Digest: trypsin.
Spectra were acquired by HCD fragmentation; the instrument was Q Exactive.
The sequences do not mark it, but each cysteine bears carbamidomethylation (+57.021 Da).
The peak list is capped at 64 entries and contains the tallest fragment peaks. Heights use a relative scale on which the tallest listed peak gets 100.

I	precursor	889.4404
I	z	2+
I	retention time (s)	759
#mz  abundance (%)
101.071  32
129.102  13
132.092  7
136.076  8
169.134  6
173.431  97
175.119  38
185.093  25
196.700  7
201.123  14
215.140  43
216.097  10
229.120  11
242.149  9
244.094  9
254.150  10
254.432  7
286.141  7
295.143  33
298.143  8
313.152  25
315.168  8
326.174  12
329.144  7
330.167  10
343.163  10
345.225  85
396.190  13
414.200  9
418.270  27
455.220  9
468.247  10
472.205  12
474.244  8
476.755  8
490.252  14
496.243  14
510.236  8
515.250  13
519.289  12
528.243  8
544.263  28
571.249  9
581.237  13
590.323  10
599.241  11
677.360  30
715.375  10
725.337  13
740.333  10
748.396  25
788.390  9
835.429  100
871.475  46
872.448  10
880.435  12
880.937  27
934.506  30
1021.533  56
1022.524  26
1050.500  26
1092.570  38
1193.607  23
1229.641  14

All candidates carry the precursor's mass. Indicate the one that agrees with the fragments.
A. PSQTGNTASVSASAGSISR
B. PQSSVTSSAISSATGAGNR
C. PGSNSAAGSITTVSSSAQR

Best fit: A
How many b and y ions match? 13 for A, 3 for B and 3 for C.

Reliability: high
Matched peaks: y9 at 835.429 | y11 at 1021.533 | y12 at 1092.570 | y1 at 175.119 | b3-H2O at 295.143 | imm Q at 101.071 | y7 at 677.360 | y10 at 934.506 | p-NH3^2+ at 880.937 | y8 at 748.396 | b3 at 313.152 | b2 at 185.093 | y13 at 1193.607 | int(SI) at 201.123 | b4-H2O at 396.190 | y5 at 519.289 | p-H2O^2+ at 880.435 | int(SQ) at 216.097 | y6 at 590.323 | b4 at 414.200 | y17-H2O^2+ at 788.390